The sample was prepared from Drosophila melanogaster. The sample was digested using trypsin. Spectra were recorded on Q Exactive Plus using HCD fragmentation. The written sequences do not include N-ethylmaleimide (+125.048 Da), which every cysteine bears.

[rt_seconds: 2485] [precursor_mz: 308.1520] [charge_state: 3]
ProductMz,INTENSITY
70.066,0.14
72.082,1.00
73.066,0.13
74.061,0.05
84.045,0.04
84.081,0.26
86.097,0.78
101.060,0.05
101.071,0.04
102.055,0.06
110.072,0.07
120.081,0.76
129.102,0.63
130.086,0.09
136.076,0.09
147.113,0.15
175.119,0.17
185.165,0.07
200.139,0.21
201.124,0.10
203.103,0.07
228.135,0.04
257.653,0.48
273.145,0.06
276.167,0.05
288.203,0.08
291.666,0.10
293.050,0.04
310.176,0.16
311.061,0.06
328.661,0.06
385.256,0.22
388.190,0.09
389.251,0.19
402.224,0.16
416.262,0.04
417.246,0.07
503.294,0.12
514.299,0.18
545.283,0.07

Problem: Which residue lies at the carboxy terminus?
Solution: K, that is, lysine.

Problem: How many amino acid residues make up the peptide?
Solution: Its length is 7 residues.

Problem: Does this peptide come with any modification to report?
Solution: No modification to report.

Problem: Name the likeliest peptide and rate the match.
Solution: FTEHFNK
Estimated probability: 0.85
Also possible: something else - 0.15

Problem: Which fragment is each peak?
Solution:
* 120.081 = Imm-F
* 129.102 = y1-H2O
* 84.081 = Imm-K-NH3
* 147.113 = y1
* 388.190 = y6(2+)
* 130.086 = y1-NH3
* 110.072 = Imm-H
* 545.283 = y4
* 273.145 = y4(2+)
* 102.055 = Imm-E
* 328.661 = y5-H2O(2+)
* 74.061 = y1(2+)
* 84.045 = Imm-E-H2O

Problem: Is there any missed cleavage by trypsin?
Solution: Count: 0.

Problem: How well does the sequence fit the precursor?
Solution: From the calculated m/z, 308.1521, an error of -0.3 ppm follows.

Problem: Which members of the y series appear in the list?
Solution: y1, y4 and y6.

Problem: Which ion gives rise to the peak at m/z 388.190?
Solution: The ion y6(2+) gives the peak at m/z 388.190; it corresponds to the last 6 residues (TEHFNK), charge 2+.